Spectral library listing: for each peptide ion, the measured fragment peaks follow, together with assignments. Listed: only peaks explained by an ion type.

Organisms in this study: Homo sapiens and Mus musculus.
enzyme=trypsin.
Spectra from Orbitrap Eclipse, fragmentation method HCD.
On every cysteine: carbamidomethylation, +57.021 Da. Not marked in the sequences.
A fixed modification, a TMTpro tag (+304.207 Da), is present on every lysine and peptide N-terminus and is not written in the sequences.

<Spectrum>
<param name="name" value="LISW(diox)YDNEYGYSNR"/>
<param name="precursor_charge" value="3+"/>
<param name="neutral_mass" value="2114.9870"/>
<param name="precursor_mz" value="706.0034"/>
<peakList>
  <ion Mz="136.076" int="87.7" annotation="immonium Y"/>
  <ion Mz="158.092" int="6.0" annotation="y1-17"/>
  <ion Mz="175.119" int="20.3" annotation="y1"/>
  <ion Mz="193.097" int="6.1" annotation="int(YG-28)"/>
  <ion Mz="202.082" int="4.0" annotation="int(SN)"/>
  <ion Mz="221.092" int="5.5" annotation="int(YG)"/>
  <ion Mz="226.082" int="5.0" annotation="int(NE-18)"/>
  <ion Mz="230.077" int="5.7" annotation="int(DN)"/>
  <ion Mz="233.092" int="5.6" annotation="int(YS-18)"/>
  <ion Mz="244.093" int="6.8" annotation="int(NE)"/>
  <ion Mz="251.103" int="6.8" annotation="int(YS)"/>
  <ion Mz="265.118" int="4.6" annotation="int(EY-28)"/>
  <ion Mz="272.136" int="9.1" annotation="y2-17"/>
  <ion Mz="279.098" int="7.7" annotation="int(YD)"/>
  <ion Mz="289.162" int="5.8" annotation="y2"/>
  <ion Mz="293.114" int="4.6" annotation="int(EY)"/>
  <ion Mz="305.215" int="27.8" annotation="whole tag"/>
  <ion Mz="359.120" int="4.2" annotation="int(DNE)"/>
  <ion Mz="359.168" int="7.7" annotation="y3-17"/>
  <ion Mz="376.194" int="17.9" annotation="y3"/>
  <ion Mz="390.304" int="29.0" annotation="a1"/>
  <ion Mz="393.141" int="4.9" annotation="int(YDN)"/>
  <ion Mz="418.299" int="100.0" annotation="b1"/>
  <ion Mz="503.388" int="5.9" annotation="a2"/>
  <ion Mz="531.383" int="62.9" annotation="b2"/>
  <ion Mz="539.258" int="10.8" annotation="y4"/>
  <ion Mz="579.253" int="5.6" annotation="y5-17"/>
  <ion Mz="590.420" int="4.0" annotation="a3"/>
  <ion Mz="596.280" int="56.4" annotation="y5"/>
  <ion Mz="600.405" int="22.5" annotation="b3-18"/>
  <ion Mz="618.415" int="39.4" annotation="b3"/>
  <ion Mz="742.317" int="4.7" annotation="y6-17"/>
  <ion Mz="759.342" int="48.3" annotation="y6"/>
  <ion Mz="818.474" int="16.3" annotation="b4-18"/>
  <ion Mz="836.484" int="28.3" annotation="b4"/>
  <ion Mz="870.375" int="6.7" annotation="y7-18"/>
  <ion Mz="888.385" int="11.2" annotation="y7"/>
  <ion Mz="985.404" int="5.4" annotation="y8-17"/>
  <ion Mz="1002.428" int="18.6" annotation="y8"/>
  <ion Mz="1100.429" int="7.2" annotation="y9-17"/>
  <ion Mz="1117.455" int="14.2" annotation="y9"/>
  <ion Mz="1280.517" int="8.7" annotation="y10"/>
</peakList>
</Spectrum>
How sure: fairly high, 90%